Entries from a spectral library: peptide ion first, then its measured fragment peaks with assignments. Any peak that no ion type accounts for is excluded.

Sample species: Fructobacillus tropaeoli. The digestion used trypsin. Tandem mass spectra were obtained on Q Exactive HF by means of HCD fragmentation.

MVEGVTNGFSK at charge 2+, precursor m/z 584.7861
72.081 30 Imm-V
74.061 7 Imm-T
84.045 7 Imm-E-H2O
84.081 8 Imm-K-NH3
87.056 2 Imm-N
102.055 5 Imm-E
104.053 30 Imm-M
120.081 3 Imm-F
129.102 10 y1-H2O
130.086 3 y1-NH3
147.113 5 y1
157.097 2 int. GV
187.071 2 int. EG
201.124 6 int. VT
203.121 100 a2
229.118 5 int. VE
231.116 22 b2
234.144 5 y2
268.128 2 y5-NH3^2
273.120 2 int. TNG
286.138 4 int. VEG
360.157 2 b3
381.212 2 y3
417.185 2 b4
438.236 7 y4
552.278 4 y5
653.323 8 y6
809.420 3 y8
Est. probability: 99%

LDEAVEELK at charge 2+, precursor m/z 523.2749
72.081 20 Imm-V
84.045 6 Imm-E-H2O
84.081 9 Imm-K-NH3
86.097 100 Imm-L/I
102.055 4 Imm-E
129.102 8 y1-H2O
130.086 4 y1-NH3
147.113 12 y1
201.123 22 a2
229.118 22 b2
260.196 11 y2
316.111 3 int. DEA
358.161 6 b3
371.228 5 y3-H2O
389.233 3 y3
429.200 4 b4
518.279 6 y4
617.351 6 y5
688.383 7 y6
Est. probability: 99%